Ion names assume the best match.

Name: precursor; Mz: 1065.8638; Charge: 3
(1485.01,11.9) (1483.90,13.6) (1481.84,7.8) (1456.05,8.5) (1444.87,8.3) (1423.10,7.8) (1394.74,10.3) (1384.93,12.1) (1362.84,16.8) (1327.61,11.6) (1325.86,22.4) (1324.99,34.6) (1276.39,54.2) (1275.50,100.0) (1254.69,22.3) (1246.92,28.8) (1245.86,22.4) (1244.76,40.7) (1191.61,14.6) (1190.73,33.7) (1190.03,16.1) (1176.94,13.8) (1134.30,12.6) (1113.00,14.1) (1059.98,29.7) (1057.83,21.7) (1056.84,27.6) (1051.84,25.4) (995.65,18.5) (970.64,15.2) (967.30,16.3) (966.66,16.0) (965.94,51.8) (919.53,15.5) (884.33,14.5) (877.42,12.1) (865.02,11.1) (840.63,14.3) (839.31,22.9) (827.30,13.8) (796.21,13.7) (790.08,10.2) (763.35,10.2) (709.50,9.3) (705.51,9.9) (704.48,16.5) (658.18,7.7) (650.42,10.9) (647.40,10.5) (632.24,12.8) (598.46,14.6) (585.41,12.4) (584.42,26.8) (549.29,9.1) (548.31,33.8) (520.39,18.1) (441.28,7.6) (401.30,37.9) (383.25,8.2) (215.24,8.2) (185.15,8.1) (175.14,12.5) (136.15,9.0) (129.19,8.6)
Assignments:
175.14  y(1) +R
584.42  y(5)
709.50  y(12)^2+
919.53  y(16)^2+
1051.84  y(18)^2+ +YT
1190.03  y(20)^2+ +NY
1246.92  y(21)^2+ +L
1275.50  y(22)^2+ +G
1324.99  y(23)^2+ +V
1456.05  y(25)^2+ +DF
185.15  b(2) +[Delta:H(2)C(2)]-AS
401.30  b(4) +TD
548.31  b(5) +F
647.40  b(6) +V
704.48  b(7) +G
383.25  b(4)-18 or y(3)-17
1059.98  precursor-18^3+
136.15  imm Y
549.29  b(5) isotope
585.41  y(5) isotope
705.51  b(7) isotope
Potential peptides:
* [Delta:H(2)C(2)]-ASTDFVGLNYYTSVFSNHLEKPDPSKPR - 0.85
Calculated mass: 3194.5673 Da
Precursor mass error: +0.7 ppm
Stretches of unproven order: A1-S2, N9-Y10, Y11-T12, S13-S16, N17-D23, P24-P27

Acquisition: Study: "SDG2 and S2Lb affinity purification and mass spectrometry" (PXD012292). The sample was prepared from Arabidopsis thaliana. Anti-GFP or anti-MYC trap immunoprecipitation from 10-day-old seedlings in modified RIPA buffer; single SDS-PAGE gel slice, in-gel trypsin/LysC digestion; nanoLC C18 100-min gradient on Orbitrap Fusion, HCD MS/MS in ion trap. Experimental condition: material: seedlings; time: 10 days old. The protease here was trypsin. The instrument in this experiment was Orbitrap Fusion. MS2 resolution: low (0.5 m/z tolerance).